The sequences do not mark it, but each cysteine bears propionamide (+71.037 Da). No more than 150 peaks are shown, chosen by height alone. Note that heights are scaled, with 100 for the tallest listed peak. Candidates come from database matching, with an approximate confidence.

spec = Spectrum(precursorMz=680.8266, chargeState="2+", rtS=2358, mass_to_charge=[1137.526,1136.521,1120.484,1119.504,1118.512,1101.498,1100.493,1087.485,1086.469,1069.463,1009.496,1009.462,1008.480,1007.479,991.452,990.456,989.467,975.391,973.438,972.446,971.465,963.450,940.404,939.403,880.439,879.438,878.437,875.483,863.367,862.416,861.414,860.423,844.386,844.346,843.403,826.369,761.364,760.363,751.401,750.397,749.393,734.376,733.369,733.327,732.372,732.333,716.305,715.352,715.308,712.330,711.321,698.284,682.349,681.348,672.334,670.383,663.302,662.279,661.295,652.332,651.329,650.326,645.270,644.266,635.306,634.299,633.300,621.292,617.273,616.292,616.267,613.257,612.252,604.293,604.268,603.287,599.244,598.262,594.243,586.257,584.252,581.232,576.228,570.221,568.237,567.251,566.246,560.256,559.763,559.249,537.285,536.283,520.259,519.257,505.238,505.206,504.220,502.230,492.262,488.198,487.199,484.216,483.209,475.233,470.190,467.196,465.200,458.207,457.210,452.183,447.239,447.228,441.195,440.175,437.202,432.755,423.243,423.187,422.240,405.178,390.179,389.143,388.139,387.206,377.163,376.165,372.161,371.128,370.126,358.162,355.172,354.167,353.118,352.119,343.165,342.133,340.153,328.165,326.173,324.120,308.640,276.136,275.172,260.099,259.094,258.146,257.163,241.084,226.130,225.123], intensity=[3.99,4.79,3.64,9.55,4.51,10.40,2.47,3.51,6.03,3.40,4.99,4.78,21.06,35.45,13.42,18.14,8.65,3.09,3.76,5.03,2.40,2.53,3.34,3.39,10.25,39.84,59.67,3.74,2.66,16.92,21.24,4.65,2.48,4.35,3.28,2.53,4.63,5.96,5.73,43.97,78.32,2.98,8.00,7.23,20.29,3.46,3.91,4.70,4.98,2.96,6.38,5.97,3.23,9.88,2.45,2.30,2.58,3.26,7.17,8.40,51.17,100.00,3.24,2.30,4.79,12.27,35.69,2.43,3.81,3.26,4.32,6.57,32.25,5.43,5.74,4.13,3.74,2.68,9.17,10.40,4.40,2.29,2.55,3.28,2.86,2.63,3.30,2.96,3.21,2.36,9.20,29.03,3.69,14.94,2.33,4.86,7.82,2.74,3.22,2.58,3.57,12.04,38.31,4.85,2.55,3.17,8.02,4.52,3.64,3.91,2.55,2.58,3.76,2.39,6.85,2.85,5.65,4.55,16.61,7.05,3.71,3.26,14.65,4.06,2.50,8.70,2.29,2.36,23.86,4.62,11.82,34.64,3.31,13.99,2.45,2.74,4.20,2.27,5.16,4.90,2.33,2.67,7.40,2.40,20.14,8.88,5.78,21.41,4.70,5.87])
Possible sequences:
- [Glu->pyro-Glu]-ELEEEVNNFQK	75%
Observed mass: 1359.639 Da
Fragment assignments:
y5 650.326
y6 749.393
y7 878.437
y5 isotope 651.329
y6 isotope 750.397
y7 isotope 879.438
b4 483.209
y5-NH3 633.300
y8 1007.479
b3 354.167
b5 612.252
y4 536.283
int EE-H2O 241.084
y7-NH3 861.414
y8 isotope 1008.480
y6-NH3 732.372
int EE 259.094
y8-NH3 990.456
y7-NH3 isotope 862.416
y3 422.240
y4-NH3 519.257
y8-NH3 isotope 991.452
y5-NH3 isotope 634.299
b4 isotope 484.216
b3 isotope 355.172
y7 2nd isotope 880.439
y9-NH3 1119.504
y4 isotope 537.285
b5-H2O 594.243
y2-NH3 258.146
y8-H2O 989.467
y5 2nd isotope 652.332
b4-H2O 465.200
y6-NH3 isotope 733.369
int NNFQ 504.220
y2 275.172
b5 isotope 613.257
b6 711.321
b9 1086.469
b2 225.123
y6 2nd isotope 751.401
y3 isotope 423.243
a3 326.173
int VNNF 475.233
y5-NH3 2nd isotope 635.306
y9 1136.521
y7-H2O 860.423
int EEV 358.162
y9-H2O 1118.512
a5 584.252
y9 isotope 1137.526
int NFQ 390.179
y4-NH3 isotope 520.259
b8 939.403
b8 isotope 940.404
y9-H2O++ 559.763
y6-NH3 2nd isotope 734.376
y9-NH3++ 560.256
b6 isotope 712.330
int FQ 276.136
int EE isotope 260.099

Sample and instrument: Sample organism: Homo sapiens. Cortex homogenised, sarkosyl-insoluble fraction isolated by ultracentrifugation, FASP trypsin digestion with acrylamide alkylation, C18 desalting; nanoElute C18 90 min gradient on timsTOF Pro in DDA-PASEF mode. Recorded for this sample: material: cerebral cortex; clinical group: chronic traumatic encephalopathy; extract: sarkosyl-insoluble fraction. The proteins were cleaved with trypsin. Instrument used: timsTOF Pro.